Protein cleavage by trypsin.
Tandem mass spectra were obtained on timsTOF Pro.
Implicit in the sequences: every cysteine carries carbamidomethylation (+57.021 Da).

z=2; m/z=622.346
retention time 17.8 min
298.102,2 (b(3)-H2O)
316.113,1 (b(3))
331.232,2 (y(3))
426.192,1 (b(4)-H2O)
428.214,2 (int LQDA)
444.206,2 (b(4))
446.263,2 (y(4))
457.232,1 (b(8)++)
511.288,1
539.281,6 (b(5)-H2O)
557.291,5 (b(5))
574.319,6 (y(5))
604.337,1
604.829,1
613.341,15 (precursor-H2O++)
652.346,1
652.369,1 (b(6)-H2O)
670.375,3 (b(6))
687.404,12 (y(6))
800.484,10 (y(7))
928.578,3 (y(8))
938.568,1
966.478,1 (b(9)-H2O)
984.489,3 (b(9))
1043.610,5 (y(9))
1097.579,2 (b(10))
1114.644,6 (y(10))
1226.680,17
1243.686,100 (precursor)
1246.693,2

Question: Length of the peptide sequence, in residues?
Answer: 11 residues.

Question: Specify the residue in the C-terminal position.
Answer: Lysine [K].

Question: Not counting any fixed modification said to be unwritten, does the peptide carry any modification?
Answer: No, there is none to report.

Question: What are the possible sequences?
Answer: EADKLLQDAIK
Match confidence: high

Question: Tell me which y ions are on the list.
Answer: y3, y4, y5, y6, y7, y8, y9 and y10.

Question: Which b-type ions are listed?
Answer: b3, b4, b5, b6, b8, b9 and b10.

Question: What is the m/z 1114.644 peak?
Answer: mz=1114.644; ion=y(10); description=the last 10 residues (ADKLLQDAIK), charge 1+

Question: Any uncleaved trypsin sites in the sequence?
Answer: The count is 1, after K4.